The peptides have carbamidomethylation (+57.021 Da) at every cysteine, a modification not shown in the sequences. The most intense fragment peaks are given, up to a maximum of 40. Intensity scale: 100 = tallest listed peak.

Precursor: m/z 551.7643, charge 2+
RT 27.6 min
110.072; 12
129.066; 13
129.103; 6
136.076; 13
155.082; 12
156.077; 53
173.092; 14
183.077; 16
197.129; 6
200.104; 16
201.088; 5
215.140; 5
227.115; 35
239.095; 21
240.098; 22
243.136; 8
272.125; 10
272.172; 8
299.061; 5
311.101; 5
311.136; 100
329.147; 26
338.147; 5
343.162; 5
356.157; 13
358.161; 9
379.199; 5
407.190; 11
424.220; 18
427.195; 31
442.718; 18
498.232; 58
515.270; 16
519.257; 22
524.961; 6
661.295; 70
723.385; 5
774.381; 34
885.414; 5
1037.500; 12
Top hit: EAQLYAAQ(deam)AH
Probability correct: 0.99
Precursor mass error: +4.5 ppm; Source protein: Nuclear autoantigenic sperm protein (NASP, P49321); Residues: 536-545; Species: Homo sapiens; Residues the ladder does not order: E1-A2
Matched peaks: b3-H2O = 311.14, y6 = 661.30, y5 = 498.23, y1 = 156.08, y2 = 227.12, y7 = 774.38, y4 = 427.20, b3 = 329.15, b4-H2O = 424.22, b2-H2O = 183.08, int. AQ = 200.10, a2 = 173.09, imm. Y = 136.08, y3 = 356.16, imm. H = 110.07, int. AAQ(deam) = 272.13, b2 = 201.09, y3-H2O = 338.15, y8-NH3 = 885.41, int. AAQ(deam)A = 343.16

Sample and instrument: The biological source of the sample is Homo sapiens. Fragmentation method: HCD.